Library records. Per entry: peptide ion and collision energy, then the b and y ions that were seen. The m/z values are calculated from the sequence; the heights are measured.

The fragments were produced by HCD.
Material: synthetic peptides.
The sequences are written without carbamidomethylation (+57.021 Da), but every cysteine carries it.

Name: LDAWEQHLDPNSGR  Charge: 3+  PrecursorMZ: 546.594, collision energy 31
175.119:90 = y1
229.118:92 = b2
232.140:3 = y2
300.155:39 = b3
440.701:4 = b7(2+)
448.223:61 = y8(2+)
530.268:100 = y5
576.773:9 = y10(2+)
603.283:3 = b10(2+)
615.277:8 = b5
645.295:30 = y6
669.813:29 = y11(2+)
703.820:2 = b12(2+)
705.331:17 = y12(2+)
758.379:24 = y7
762.845:28 = y13(2+)
880.395:7 = b7
895.438:17 = y8
1108.506:5 = b9

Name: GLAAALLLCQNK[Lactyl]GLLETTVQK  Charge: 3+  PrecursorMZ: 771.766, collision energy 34
147.113:23 = y1
171.113:48 = b2
242.150:63 = b3
275.171:27 = y2
313.187:35 = b4
374.240:18 = y3
384.224:39 = b5
475.287:26 = y4
497.308:49 = b6
576.335:46 = y5
610.392:30 = b7
705.378:55 = y6
723.476:10 = b8
818.462:66 = y7
931.546:24 = y8
988.567:100 = y9
1188.683:18 = y10
1302.726:20 = y11
1430.785:9 = y12

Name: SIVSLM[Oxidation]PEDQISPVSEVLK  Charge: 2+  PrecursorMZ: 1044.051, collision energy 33
147.113:86 = y1
201.123:100 = b2
300.192:42 = b3
488.308:59 = y4
873.439:92 = b8

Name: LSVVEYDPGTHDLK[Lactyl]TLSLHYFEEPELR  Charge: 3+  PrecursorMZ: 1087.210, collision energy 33
175.119:50 = y1
201.123:27 = b2
288.203:34 = y2
300.192:30 = b3
399.260:12 = b4
514.298:35 = y4
610.291:12 = y9(2+)
643.341:22 = y5
772.384:10 = y6
919.452:42 = y7
1031.528:10 = y16(2+)
1082.515:48 = y8
1100.058:16 = y17(2+)
1219.574:34 = y9
1227.619:100 = y20(2+)
1285.132:14 = y21(2+)
1332.658:18 = y10
1419.690:23 = y11
1431.185:19 = y23(2+)
1532.774:10 = y12
1633.822:22 = y13
1833.938:13 = y14

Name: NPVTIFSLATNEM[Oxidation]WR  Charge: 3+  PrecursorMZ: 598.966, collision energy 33
175.119:55 = y1
212.103:20 = b2
311.171:29 = b3
361.198:33 = y2
412.219:31 = b4
508.234:30 = y3
525.303:24 = b5
637.276:41 = y4
672.372:21 = b6
692.340:11 = y11(2+)
742.864:17 = y12(2+)
751.319:69 = y5
759.404:33 = b7
852.367:100 = y6
923.404:34 = y7

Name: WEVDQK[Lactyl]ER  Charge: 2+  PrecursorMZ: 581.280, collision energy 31
175.119:86 = y1
304.162:13 = y2
316.129:56 = b2
415.198:11 = b3
423.719:9 = y6(2+)
504.278:22 = y3
530.225:3 = b4
632.336:49 = y4
658.283:1 = b5
747.363:80 = y5
846.432:100 = y6
975.474:51 = y7